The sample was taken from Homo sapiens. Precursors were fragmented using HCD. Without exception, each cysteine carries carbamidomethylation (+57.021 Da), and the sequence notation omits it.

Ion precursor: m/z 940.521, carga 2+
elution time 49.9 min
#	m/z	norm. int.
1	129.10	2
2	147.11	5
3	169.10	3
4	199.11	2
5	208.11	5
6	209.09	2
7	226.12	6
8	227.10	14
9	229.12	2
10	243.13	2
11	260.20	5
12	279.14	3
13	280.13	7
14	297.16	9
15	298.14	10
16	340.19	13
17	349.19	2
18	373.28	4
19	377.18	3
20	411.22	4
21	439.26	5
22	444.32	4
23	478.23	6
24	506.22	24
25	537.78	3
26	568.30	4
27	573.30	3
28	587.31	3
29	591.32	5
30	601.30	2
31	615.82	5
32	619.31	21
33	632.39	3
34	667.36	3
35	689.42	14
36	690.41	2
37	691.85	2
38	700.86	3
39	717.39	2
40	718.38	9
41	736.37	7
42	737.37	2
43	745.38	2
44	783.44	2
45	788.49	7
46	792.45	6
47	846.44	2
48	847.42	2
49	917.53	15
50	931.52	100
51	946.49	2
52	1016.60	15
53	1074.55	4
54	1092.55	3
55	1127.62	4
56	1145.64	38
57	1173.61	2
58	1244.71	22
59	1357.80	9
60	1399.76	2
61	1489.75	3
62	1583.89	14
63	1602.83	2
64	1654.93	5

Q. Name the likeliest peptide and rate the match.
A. QPAPELVEVEVGSTALLK
Conf.: confident, 99%

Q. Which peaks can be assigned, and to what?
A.
| m/z | ion |
|---|---|
| 931.52 | p-H2O++ |
| 1145.64 | y11 |
| 506.22 | b5-NH3 |
| 1244.71 | y12 |
| 619.31 | b6-NH3 |
| 1016.60 | y10 |
| 917.53 | y9 |
| 689.42 | y7 |
| 1583.89 | y15 |
| 227.10 | internal PE |
| 340.19 | internal PEL |
| 298.14 | internal APE |
| 297.16 | b3 |
| 1357.80 | y13 |
| 718.38 | b7-NH3 |
| 788.49 | y8 |
| 280.13 | b3-NH3 |
| 226.12 | b2 |
| 792.45 | y15++ |
| 260.20 | y2 |
| 208.11 | b2-H2O |
| 439.26 | internal PELV |
| 1654.93 | y16 |
| 147.11 | y1 |
| 1074.55 | b10-H2O |
| 1127.62 | y11-H2O |
| 373.28 | y3 |
| 568.30 | internal PELVE |
| 444.32 | y4 |
| 1489.75 | b15-H2O |
| 169.10 | internal PA |
| 1092.55 | b10 |
| 377.18 | b4-NH3 |
| 632.39 | y6 |
| 667.36 | internal PELVEV |
| 279.14 | b3-H2O |
| 1602.83 | b16-H2O |
| 243.13 | internal EL |
| 847.42 | b8-NH3 |
| 1173.61 | b11-H2O |
| 717.39 | b7-H2O |
| 209.09 | b2-NH3 |
| 229.12 | internal VE |
| 783.44 | y15-H2O++ |
| 846.44 | b8-H2O |
| 199.11 | internal PE-CO |
| 129.10 | y1-H2O |
| 946.49 | b9-NH3 |